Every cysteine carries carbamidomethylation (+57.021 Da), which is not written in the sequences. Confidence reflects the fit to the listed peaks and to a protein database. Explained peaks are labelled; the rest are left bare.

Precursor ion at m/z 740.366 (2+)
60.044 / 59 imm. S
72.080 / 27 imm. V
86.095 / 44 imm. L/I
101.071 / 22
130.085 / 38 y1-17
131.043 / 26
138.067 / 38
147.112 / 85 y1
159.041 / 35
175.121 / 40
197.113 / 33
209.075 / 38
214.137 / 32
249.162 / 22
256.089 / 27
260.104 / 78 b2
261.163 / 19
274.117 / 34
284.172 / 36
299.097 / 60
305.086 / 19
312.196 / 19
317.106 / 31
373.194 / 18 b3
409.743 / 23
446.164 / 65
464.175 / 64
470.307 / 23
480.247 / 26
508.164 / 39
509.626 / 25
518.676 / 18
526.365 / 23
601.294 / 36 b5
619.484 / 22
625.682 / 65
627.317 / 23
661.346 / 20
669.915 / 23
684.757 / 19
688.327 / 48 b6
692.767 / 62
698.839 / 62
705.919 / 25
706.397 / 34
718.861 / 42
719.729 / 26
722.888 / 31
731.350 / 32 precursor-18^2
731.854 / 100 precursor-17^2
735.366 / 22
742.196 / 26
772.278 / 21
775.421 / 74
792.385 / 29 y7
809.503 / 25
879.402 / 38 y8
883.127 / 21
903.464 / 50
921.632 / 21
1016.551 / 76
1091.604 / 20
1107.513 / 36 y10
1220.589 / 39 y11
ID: VCLDLSPGDYNVK
P(correct): 90%
Modifications: only the fixed ones; Matched intensity: 30%; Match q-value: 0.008; Protein match: Alpha-2-macroglobulin like 1 (A2ML1, F6YA47); Protein positions: 40-52; Neutral mass: 1478.717 Da

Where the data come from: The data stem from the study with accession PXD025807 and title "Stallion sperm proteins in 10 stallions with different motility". The sample derives from Equus caballus. The sample was digested using trypsin. The method of fragmentation was CID.